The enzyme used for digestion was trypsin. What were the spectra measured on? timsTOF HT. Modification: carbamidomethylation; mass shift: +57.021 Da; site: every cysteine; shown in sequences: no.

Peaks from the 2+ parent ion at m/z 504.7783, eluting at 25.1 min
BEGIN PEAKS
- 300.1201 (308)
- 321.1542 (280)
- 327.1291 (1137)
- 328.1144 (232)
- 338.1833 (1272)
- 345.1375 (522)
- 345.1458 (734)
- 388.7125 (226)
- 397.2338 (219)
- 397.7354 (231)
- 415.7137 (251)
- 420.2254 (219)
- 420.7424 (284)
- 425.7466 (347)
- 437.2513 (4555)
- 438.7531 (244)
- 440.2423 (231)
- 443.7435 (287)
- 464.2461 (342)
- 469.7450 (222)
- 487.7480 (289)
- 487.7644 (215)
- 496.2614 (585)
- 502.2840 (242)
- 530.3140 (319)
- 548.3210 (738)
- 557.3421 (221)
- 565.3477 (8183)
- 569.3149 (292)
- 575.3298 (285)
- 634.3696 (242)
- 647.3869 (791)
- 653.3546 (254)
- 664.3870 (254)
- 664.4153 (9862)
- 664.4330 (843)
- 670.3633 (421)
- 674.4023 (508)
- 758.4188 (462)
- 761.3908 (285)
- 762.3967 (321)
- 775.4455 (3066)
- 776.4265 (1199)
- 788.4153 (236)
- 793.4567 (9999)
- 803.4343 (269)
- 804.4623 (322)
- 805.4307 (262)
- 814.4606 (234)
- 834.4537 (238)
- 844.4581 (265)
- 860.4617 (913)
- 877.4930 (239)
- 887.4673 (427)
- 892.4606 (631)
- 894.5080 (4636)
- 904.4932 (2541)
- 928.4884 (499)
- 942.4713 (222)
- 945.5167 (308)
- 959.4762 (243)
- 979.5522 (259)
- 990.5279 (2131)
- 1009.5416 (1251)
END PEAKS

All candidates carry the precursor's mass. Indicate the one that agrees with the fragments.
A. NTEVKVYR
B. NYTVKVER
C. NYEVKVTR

A. Matched fragment ions of the b and y series: 8 for A, 1 for B and 1 for C.

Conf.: firm
Fragment matches:
793.4567 → y6
664.4153 → y5
565.3477 → y4
894.5080 → y7
437.2513 → y3
775.4455 → y6-H2O
338.1833 → y2
776.4265 → y6-NH3
327.1291 → b3-H2O
647.3869 → y5-NH3
548.3210 → y4-NH3
496.2614 → precursor-NH3^2
345.1375 → b3
321.1542 → y2-NH3
438.7531 → y7-H2O^2
328.1144 → b3-NH3
397.2338 → y6^2
420.2254 → y3-NH3